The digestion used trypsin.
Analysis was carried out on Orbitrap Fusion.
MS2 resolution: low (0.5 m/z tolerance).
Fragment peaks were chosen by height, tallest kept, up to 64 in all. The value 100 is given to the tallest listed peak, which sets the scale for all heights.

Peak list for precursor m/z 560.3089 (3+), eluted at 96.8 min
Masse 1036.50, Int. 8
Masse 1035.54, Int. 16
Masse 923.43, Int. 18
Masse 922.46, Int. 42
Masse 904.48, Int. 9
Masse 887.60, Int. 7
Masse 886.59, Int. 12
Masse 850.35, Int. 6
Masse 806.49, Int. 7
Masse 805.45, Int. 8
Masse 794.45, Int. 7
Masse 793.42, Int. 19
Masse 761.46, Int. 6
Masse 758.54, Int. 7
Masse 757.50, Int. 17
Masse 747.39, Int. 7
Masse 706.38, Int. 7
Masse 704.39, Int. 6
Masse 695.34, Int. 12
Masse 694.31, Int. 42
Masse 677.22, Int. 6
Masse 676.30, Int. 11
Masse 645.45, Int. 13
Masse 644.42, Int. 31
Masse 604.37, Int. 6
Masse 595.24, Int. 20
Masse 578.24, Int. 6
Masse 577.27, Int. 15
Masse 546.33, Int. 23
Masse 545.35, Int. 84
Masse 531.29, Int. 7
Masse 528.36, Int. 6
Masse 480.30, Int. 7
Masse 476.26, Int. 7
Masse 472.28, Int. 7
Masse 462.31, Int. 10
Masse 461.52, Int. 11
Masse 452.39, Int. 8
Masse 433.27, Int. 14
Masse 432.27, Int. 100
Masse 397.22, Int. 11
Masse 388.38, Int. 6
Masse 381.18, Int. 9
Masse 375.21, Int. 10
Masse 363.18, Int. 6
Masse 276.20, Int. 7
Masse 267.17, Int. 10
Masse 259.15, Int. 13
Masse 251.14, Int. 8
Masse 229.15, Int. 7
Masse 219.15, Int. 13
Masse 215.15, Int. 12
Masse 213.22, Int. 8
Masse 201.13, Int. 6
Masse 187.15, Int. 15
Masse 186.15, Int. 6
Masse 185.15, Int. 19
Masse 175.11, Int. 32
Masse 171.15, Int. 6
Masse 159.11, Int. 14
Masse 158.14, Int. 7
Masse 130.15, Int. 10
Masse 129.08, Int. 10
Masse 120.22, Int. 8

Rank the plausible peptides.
{"EHNVDVVELVLGVTR": "almost certain, 99%"}

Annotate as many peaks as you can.
- 175.11: y1
- 276.20: y2
- 375.21: y3
- 432.27: y4
- 545.35: y5
- 644.42: y6
- 757.50: y7
- 886.59: y8
- 267.17: b2
- 381.18: b3
- 480.30: b4
- 595.24: b5
- 694.31: b6
- 793.42: b7
- 397.22: b7++
- 922.46: b8
- 1035.54: b9
- 158.14: y1-NH3
- 259.15: y2-NH3
- 528.36: y5-NH3
- 363.18: b3-H2O
- 577.27: b5-H2O
- 676.30: b6-H2O
- 433.27: y4 iso1
- 546.33: y5 iso1
- 645.45: y6 iso1
- 695.34: b6 iso1
- 758.54: y7 iso1
- 794.45: b7 iso1
- 887.60: y8 iso1
- 923.43: b8 iso1
- 1036.50: b9 iso1

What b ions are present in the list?
b2, b3, b4, b5, b6, b7, b8 and b9.